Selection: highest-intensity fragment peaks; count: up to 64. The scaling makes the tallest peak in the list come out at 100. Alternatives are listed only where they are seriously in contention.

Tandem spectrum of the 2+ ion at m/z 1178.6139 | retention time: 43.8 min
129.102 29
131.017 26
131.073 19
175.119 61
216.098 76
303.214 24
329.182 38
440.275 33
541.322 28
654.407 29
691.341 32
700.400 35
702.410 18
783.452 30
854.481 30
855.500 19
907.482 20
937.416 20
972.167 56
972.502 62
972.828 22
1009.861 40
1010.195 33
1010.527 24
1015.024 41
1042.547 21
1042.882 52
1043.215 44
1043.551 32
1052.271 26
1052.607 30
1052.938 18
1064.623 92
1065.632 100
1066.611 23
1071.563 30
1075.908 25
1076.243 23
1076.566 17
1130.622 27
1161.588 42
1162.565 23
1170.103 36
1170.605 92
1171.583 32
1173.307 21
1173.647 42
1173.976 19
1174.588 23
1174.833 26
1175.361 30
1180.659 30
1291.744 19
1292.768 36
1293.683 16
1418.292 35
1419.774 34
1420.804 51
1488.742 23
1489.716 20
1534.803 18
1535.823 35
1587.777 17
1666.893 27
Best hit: SQLSQFMDQINPLAELTHKR (0.99)
PTMs: none
Bond coverage: 13 of 19
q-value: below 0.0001
Source protein: DNA-directed RNA polymerase subunit beta (rpoB, B2UQY2)
Residues: 443-462
Fragment ions: y1 (175.119) | y2 (303.214) | y3 (440.275) | y4 (541.322) | y5 (654.407) | y6 (783.452) | y7 (854.481) | y9 (1064.623) | y11 (1291.744) | b2 (216.098) | b3 (329.182) | b6 (691.341) | b8 (937.416) | p-NH3^2 (1170.103) | y9 M+1 (1065.632) | p-NH3^2 M+1 (1170.605)

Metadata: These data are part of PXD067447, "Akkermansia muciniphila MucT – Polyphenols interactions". The sample material stems from Akkermansia muciniphila ATCC BAA-835. Sample conditions: strain: MucT (ATCC BAA-835); material: cells; medium: basal medium; treatment: vehicle control; time: 21 h. Digestion protease: trypsin. Fragmentation by HCD; spectra measured on Orbitrap Exploris 480.